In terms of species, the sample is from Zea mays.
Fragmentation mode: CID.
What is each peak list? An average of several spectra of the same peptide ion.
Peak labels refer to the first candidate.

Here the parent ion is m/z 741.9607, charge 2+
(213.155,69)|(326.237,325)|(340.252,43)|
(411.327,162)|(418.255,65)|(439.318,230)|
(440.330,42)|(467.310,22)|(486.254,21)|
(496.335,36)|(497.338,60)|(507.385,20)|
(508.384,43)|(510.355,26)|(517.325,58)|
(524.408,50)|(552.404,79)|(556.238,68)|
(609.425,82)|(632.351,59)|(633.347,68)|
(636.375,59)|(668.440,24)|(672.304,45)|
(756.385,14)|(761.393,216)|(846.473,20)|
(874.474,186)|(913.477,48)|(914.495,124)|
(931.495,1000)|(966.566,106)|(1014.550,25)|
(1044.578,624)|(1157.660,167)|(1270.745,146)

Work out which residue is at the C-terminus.
K, lysine.

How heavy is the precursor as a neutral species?
The value is 1481.907 Da, the product of (m/z − 1.00728) and 2.

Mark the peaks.
213.16 (b2) | 326.24 (b3) | 340.25 (LIL internal) | 411.33 (a4) | 418.26 (y4) | 439.32 (b4) | 517.33 (y5) | 524.41 (a5) | 552.40 (b5) | 609.43 (b6) | 632.35 (y6) | 761.39 (y7) | 874.47 (y8) | 913.48 (y9-18) | 931.50 (y9) | 966.57 (b9) | 1044.58 (y10) | 1157.66 (y11) | 1270.75 (y12)

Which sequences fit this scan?
LVLILGLEDVSAIK
P(correct): 99%
Lower-ranked matches: none